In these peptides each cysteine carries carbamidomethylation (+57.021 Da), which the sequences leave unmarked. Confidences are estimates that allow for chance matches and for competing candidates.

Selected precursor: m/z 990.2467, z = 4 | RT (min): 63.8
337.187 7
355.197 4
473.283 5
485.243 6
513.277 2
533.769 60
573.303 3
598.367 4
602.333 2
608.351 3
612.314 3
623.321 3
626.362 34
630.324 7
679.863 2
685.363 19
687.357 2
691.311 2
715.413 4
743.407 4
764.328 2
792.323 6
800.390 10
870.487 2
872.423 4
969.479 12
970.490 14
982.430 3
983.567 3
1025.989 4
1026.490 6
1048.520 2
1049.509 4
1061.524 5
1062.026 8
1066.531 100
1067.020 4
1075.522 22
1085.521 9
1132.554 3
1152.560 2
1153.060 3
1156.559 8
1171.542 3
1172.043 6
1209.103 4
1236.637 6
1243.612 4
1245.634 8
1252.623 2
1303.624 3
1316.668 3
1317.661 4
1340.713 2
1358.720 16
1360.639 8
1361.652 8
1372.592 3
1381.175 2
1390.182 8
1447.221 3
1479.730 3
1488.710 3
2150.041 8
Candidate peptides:
1) EATSIHWHGIILPFEM(ox)DGVPGISFAGIPPGQTFTYR [90%]
Mods: oxidation on M16 | Mass error: +0.4 ppm | Cleavages seen: 14 of 35 | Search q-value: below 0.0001 | From protein: Copper resistance protein A, multi-copper oxidase (copA, Q0JZ57) | Protein positions: 115-150 | Organism: Cupriavidus necator | Observed mass: 3956.958 Da | Residues whose order the peaks leave open: E1-I10, P13-G18, P20-G21, F24-A25, Q31-R36
Identified fragments: int PGIS at 355.197; y8++ at 485.243; y9++ at 533.769; int PGISFA at 573.303; b11++ at 623.321; b12++ at 679.863; y7+ at 872.423; y8+ at 969.479; y8+ M+1 at 970.490; b18++ at 1025.989; b18++ M+1 at 1026.490; b30+++ at 1048.520; y9-NH3+ at 1049.509; y9+ at 1066.531; b19++ at 1075.522; b10+ at 1132.554; b21++ at 1152.560; b21++ M+1 at 1153.060; b22++ at 1209.103; y11+ at 1236.637; b23-H2O++ at 1243.612; b11+ at 1245.634; b23++ at 1252.623; b12-H2O+ at 1340.713; b12+ at 1358.720; b26-H2O++ at 1381.175; b26++ at 1390.182; b19+ at 2150.041

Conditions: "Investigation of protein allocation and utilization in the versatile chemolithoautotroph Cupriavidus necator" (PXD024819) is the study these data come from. The material is from Cupriavidus necator H16. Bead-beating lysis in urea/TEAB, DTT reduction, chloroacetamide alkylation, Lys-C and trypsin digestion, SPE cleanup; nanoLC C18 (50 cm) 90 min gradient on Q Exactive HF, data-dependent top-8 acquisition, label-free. Recorded for this sample: strain: H16 (DSM 428); genome: GCA_000009285.2; material: whole cells; setting: chemostat steady state; medium: minimal medium, ammonium limitation (fructose carbon source); dilution rate: 0.20 per hour. The peptides come from proteins digested with trypsin. These are HCD spectra acquired on Q Exactive HF.